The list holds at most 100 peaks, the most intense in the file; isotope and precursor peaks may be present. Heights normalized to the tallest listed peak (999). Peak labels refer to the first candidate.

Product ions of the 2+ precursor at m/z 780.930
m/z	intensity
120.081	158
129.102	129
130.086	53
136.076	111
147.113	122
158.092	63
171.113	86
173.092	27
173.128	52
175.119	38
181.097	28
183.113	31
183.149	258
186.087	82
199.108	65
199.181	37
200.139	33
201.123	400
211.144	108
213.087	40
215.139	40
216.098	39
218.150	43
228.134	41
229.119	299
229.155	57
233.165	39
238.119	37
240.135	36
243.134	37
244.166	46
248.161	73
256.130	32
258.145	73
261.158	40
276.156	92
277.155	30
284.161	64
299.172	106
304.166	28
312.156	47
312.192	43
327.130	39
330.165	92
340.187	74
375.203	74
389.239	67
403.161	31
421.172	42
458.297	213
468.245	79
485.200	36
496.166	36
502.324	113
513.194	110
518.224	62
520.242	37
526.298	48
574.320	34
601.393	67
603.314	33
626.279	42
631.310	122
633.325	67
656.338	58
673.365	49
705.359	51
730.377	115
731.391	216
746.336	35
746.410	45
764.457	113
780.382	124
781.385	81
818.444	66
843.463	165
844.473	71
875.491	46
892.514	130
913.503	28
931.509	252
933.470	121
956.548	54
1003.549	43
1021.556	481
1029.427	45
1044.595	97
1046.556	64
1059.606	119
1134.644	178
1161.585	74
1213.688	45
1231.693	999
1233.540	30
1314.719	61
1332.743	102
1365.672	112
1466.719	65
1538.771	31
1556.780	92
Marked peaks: {"129.102": "y1-H2O", "130.086": "y1-NH3", "136.076": "imm. Y", "147.113": "y1", "171.113": "internal TP-CO", "181.097": "internal TP-H2O", "183.149": "internal PI-CO", "199.108": "internal TP", "201.123": "a2", "211.144": "internal PI", "215.139": "internal LT", "229.119": "b2", "243.134": "internal IE", "258.145": "y2-H2O", "276.156": "y2", "312.156": "b3-H2O", "312.192": "internal LTP", "330.165": "b3", "340.187": "internal PIE", "389.239": "y3", "403.161": "internal EQY-H2O", "421.172": "internal EQY", "468.245": "internal PIEQ", "502.324": "y4", "520.242": "internal EQYV", "601.393": "y5", "631.310": "internal PIEQY", "730.377": "internal PIEQYV", "764.457": "y6", "875.491": "y7-NH3", "892.514": "y7", "1003.549": "y8-H2O", "1021.556": "y8", "1134.644": "y9", "1213.688": "y10-H2O", "1231.693": "y10", "1314.719": "y11-H2O", "1332.743": "y11"}
Top candidate: DLTPIEQYVLIEK
Conf.: 99%
Modified residues: none; Molecular formula: C72H117N15O23; Monoisotopic mass: 1559.8447 Da; Intensity explained: 54%; Neutral mass: 1559.845 Da; Order not fixed by the main ion series: D1-L2

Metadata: For digestion, trypsin was used. Acquisition instrument: Orbitrap Exploris 480.